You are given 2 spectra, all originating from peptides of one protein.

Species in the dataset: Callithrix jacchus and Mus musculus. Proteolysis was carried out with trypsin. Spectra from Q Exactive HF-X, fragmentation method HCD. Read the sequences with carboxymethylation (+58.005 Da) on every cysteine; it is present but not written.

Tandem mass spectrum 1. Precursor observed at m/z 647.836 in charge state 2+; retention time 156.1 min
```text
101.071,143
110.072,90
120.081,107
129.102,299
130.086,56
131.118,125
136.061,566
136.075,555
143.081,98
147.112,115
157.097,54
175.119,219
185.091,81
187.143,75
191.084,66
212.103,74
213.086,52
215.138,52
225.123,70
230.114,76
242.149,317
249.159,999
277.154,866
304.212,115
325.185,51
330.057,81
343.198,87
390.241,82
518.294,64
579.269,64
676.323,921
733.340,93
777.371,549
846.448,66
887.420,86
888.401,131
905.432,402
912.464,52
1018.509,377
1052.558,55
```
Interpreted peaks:
175.119,y1 +R
579.269,y5
676.323,y6 +P
777.371,y7 +T
905.432,y8 +Q
1018.509,y9 +L
277.154,b2 +LY
390.241,b3 +L
518.294,b4 +Q
887.420,y8-18
888.401,y8-17
249.159,a2
212.103,int. QT-18
230.114,int. QT
242.149,int. LQ
325.185,int. LQT-18
343.198,int. LQT
101.071,Q immonium
136.075,Y immonium
Proposed peptide: LYLQTPTSSER [firm, 99%]

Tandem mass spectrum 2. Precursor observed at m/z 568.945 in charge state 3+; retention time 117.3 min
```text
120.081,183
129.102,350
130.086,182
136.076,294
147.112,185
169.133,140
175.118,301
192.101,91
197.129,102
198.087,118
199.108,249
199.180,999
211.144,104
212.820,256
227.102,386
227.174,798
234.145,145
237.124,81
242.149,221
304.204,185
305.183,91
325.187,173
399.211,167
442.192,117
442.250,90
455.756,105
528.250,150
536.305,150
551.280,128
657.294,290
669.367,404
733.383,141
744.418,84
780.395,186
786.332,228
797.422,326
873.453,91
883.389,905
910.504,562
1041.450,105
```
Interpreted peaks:
175.118,y1 +R
399.211,y3 +SH
528.250,y4 +E
657.294,y5 +E
786.332,y6 +E
883.389,y7 +P
442.192,y7(2+)
1041.450,y9 +SA
211.144,b2 +IP
536.305,b5 +EPV
733.383,b7-18
325.187,int. PVQ
551.280,int. PEPVQ
Proposed peptide: IPEPVQSAPEEESHR [firm, 99%]

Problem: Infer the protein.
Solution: Ankyrin-2 isoform 1 (ANK2, U3FYB0, Callithrix jacchus).